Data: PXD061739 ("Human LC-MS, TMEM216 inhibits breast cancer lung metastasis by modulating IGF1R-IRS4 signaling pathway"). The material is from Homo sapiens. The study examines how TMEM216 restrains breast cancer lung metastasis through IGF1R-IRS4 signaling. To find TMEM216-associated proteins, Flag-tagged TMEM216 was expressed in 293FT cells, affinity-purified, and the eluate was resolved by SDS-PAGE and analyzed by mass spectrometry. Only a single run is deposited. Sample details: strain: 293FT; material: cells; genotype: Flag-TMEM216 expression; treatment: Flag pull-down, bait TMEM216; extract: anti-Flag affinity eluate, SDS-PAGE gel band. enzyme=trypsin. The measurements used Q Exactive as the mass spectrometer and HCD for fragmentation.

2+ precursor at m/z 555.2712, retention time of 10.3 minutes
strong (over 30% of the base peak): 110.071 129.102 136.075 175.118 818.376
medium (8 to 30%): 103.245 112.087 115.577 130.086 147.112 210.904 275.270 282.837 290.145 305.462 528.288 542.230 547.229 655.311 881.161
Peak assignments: 175.118 y1 +R; 290.145 y2 +D; 542.230 y4 +HD; 655.311 y5 +L; 818.376 y6 +Y; 110.071 Imm-H; 112.087 Imm-R-NH3; 136.075 Imm-Y
Possible identities:
#1 KYYLHDDR (confidence 0.99)
Calculated mass: 1108.5302 Da | Precursor mass error: -2.1 ppm | Explained intensity: 45% | Cleavages seen: 5 of 7 | From protein: Thyroid hormone receptor-associated protein 3 (THRAP3, Q9Y2W1) | Position in protein: 879-886 | Species: Homo sapiens | Precursor neutral mass: 1108.528 Da